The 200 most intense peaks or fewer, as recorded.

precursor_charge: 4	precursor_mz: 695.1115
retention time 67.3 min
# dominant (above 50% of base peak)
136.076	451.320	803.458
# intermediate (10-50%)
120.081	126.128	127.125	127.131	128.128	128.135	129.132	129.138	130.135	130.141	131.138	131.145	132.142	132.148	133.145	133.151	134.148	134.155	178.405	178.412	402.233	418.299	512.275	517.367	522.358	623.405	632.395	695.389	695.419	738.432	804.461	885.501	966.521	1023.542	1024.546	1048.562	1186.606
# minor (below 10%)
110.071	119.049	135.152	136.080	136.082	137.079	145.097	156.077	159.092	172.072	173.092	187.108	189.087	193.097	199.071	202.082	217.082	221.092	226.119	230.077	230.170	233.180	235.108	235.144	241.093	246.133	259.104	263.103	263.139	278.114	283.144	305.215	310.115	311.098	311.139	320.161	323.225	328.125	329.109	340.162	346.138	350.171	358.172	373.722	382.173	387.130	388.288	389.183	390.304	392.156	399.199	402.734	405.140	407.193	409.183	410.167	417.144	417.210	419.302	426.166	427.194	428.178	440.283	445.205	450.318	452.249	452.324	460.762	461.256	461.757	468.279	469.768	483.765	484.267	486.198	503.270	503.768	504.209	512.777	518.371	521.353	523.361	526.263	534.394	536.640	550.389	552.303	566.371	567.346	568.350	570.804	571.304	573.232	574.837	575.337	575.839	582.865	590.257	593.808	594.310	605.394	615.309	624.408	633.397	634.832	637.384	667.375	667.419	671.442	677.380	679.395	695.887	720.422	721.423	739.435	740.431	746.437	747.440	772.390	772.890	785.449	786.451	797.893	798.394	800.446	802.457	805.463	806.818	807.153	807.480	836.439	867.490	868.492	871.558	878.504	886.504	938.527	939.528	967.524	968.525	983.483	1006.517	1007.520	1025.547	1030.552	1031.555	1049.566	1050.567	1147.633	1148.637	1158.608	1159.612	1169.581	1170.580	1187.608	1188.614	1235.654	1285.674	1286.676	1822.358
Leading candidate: [TMTpro]-IVDNGYGYVSNGSVYFDTAK[TMTpro]
Estimated confidence: high, 99%
Also possible: none
Elemental formula: C114[13C]14H191N25[15N]4O39 | Mass error: -1.3 ppm | Share of listed intensity explained: 75% | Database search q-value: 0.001 | Source protein: Cysteine--tRNA ligase, cytoplasmic (CARS1, P49589) | Protein positions: 255-274
Matched peaks: y1 +K[TMTpro] 451.320 | y2 +A 522.358 | y3 +T 623.405 | y4 +D 738.432 | y5 +F 885.501 | y6 +Y 1048.562 | y7 +V 1147.633 | b1 +[TMTpro]-I 418.299 | b2 +V 517.367 | b3 +D 632.395 | b4 +N 746.437 | b5 +G 803.458 | b6 +Y 966.521 | b7 +G 1023.542 | b8 +Y 1186.606 | b9 +V 1285.674 | y3-H2O 605.394 | y4-H2O 720.422 | y5-H2O 867.490 | y6-H2O 1030.552 | b5-H2O 785.449 | b7-NH3 1006.517 | b8-NH3 1169.581 | a1 390.304 | a6 938.527 | a8 1158.608 | int(TA-CO) 145.097 | int(NG) 172.072 | int(TA) 173.092 | int(VS) 187.108 | int(DT-CO) 189.087 | int(GY-CO) 193.097 | int(DT-H2O) 199.071 | int(SN) 202.082 | int(DT) 217.082 | int(GY) 221.092 | int(DN) 230.077 | int(FD-CO) 235.108 | int(YV-CO) 235.144 | int(SNG-H2O) 241.093 | int(SNG) 259.104 | int(FD) 263.103 | int(YV) 263.139 | int(GYG) 278.114 | int(YF-CO) 283.144 | int(YF) 311.139 | int(GYV) 320.161 | int(SNGS) 346.138 | int(YVS) 350.171 | int(VSNG) 358.172 | int(NGYG) 392.156 | int(GYVS) 407.193 | int(YFD) 426.166 | immonium F 120.081 | immonium Y 136.076 | intact tag 305.215 | reporter ion 126.128 | reporter ion 127.125 | reporter ion 127.131 | reporter ion 128.128 | reporter ion 128.135 | reporter ion 129.132 | reporter ion 129.138 | reporter ion 130.135 | reporter ion 130.141 | reporter ion 131.138 | reporter ion 131.145 | reporter ion 132.142 | reporter ion 132.148 | reporter ion 133.145 | reporter ion 133.151 | reporter ion 134.148 | reporter ion 134.155 | reporter ion 135.152 | immonium Y iso1 137.079 | b1 iso1 419.302 | y1 iso1 452.324 | b2 iso1 518.371 | y2 iso1 523.361 | y3 iso1 624.408 | b3 iso1 633.397 | y4-H2O iso1 721.423 | y4 iso1 739.435 | y4 iso2 740.431 | b4 iso1 747.440 | b5-H2O iso1 786.451 | b5 iso1 804.461 | b5 iso2 805.463 | y5-H2O iso1 868.492 | y5 iso1 886.504 | a6 iso1 939.528 | b6 iso1 967.524 | b6 iso2 968.525 | b7-NH3 iso1 1007.520 | b7 iso1 1024.546 | b7 iso2 1025.547 | y6-H2O iso1 1031.555 | y6 iso1 1049.566 | y6 iso2 1050.567 | y7 iso1 1148.637 | a8 iso1 1159.612 | b8-NH3 iso1 1170.580 | b8 iso1 1187.608 | b8 iso2 1188.614 | b9 iso1 1286.676

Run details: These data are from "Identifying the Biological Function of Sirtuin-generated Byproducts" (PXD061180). The sample derives from Homo sapiens. The digestion used trypsin. Instrument: Orbitrap Fusion Lumos, HCD.